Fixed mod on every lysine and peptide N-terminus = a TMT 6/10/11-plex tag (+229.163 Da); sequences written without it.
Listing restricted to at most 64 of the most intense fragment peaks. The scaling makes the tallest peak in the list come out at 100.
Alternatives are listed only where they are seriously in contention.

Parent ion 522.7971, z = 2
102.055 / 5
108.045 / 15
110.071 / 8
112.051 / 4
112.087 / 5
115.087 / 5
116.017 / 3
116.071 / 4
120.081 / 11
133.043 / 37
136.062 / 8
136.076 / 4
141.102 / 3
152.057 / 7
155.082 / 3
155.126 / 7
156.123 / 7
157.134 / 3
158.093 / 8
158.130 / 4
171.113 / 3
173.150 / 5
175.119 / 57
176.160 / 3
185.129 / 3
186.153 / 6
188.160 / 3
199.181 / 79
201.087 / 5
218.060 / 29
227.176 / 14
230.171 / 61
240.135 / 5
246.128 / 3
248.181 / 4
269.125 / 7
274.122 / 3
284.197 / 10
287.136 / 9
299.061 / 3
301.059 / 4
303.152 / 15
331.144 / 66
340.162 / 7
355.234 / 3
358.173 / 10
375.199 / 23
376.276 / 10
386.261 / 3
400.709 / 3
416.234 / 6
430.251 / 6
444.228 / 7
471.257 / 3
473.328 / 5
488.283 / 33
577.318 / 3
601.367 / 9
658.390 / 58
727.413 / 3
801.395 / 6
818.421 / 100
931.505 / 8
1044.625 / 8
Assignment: QRSGPNR as its M+1 isotope
Assignment confidence: 0.75
Not ruled out: QRSGPN(deam)R, probability 0.05; other, probability 0.20
The extra dalton could be deamidation or an isotope peak.
Interpreted peaks under the best match:
  230.17 cleaved tag
  658.39 b4
  175.12 y1
  601.37 b3
  158.09 y1-17
  112.09 immonium R-17

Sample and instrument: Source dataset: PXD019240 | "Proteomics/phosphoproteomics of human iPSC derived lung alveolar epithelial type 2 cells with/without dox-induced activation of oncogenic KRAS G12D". Species: Homo sapiens. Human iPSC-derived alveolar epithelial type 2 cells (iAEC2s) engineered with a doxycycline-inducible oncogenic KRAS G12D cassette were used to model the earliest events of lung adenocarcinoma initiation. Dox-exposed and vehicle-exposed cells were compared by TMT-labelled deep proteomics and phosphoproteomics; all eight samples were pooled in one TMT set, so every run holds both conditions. Sample conditions: strain: iPSC line with NKX2-1 GFP and SFTPC tdTomato reporters; material: iPSC-derived alveolar epithelial type 2 cells; genotype: doxycycline-inducible KRAS G12D in AAVS1; extract: phosphopeptide enrichment; tmt mix: doxycycline vs vehicle. The sample was digested using trypsin. For these measurements the instrument was Q Exactive HF-X. The software merged each recognised isotope cluster into one peak at charge 1.